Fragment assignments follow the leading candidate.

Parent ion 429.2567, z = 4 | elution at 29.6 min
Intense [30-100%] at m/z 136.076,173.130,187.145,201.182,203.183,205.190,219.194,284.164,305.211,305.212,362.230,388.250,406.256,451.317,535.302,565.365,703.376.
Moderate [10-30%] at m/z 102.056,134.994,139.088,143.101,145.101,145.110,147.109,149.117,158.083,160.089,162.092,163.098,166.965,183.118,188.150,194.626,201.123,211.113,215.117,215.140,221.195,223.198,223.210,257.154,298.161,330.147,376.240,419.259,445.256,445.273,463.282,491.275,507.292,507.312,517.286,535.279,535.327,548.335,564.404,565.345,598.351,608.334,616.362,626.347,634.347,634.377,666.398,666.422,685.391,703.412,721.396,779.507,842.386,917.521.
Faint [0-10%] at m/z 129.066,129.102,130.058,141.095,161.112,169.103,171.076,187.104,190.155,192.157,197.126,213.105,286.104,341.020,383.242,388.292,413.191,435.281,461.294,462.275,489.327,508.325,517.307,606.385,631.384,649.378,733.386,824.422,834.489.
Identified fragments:
451.317 y1
565.365 y2
666.398 y3
779.507 y4
406.256 b1
535.302 b2
634.377 b3
721.396 b4
834.489 b5
548.335 y2-17
649.378 y3-17
517.286 b2-18
616.362 b3-18
917.521 b6-18
507.312 a2
606.385 a3
102.056 Imm-E
305.212 whole tag
Proposed sequence: (+304.21)-TEVSLTLTNK(+304.21)
Conf.: very strong
Modifications: an iTRAQ 8-plex tag on the N-terminus and an iTRAQ 8-plex tag on K10
Formula: C61[13C]14H132N18[15N]2O24
Calculated mass: 1713.0134 Da
Precursor mass error: -9.1 ppm
Bond coverage: 9 of 9
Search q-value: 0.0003
Protein match: IQ motif containing GTPase activating protein 1 (IQGAP1, A0ABI7Y4J9)

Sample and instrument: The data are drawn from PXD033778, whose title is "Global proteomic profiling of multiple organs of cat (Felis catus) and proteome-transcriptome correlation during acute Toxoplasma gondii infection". Organism(s): Felis catus. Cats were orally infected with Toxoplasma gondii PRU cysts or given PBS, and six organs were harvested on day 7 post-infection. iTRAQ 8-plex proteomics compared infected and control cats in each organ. Conditions of this sample: time: 7 days post-infection. Proteins were proteolysed with trypsin. Spectrometer: TripleTOF 5600.